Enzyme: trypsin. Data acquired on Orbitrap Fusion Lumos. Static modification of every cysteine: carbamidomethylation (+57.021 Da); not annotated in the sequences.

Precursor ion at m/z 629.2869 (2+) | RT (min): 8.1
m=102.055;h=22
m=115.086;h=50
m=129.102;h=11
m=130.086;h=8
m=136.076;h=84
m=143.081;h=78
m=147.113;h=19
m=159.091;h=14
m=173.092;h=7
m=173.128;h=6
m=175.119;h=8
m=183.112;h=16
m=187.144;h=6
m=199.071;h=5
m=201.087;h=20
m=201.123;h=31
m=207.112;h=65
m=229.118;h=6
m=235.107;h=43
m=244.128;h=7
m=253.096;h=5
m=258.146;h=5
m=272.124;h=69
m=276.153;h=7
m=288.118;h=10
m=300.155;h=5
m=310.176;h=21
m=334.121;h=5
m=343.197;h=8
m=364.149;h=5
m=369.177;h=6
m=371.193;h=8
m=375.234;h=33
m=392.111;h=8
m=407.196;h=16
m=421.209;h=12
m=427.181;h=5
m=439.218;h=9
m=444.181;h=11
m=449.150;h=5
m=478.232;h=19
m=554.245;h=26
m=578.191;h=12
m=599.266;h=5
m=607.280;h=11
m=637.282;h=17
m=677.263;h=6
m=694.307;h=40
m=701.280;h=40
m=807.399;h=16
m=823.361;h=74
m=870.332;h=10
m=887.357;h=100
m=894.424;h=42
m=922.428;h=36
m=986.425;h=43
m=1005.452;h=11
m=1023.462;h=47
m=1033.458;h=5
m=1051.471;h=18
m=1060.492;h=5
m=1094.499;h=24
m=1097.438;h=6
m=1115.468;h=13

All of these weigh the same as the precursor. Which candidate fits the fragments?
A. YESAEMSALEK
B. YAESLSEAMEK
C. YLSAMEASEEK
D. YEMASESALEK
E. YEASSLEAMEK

B fits best.

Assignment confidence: 99%
What each peak is: y1 147.11, y2 276.15, y3 407.20, y4 478.23, y5 607.28, y6 694.31, y7 807.40, y8 894.42, y9 1023.46, y10 1094.50, b2 235.11, b3 364.15, y1-H2O 129.10, y1-NH3 130.09, y2-H2O 258.15, y9-H2O 1005.45, a2 207.11, int AES 288.12, immonium E 102.06, immonium Y 136.08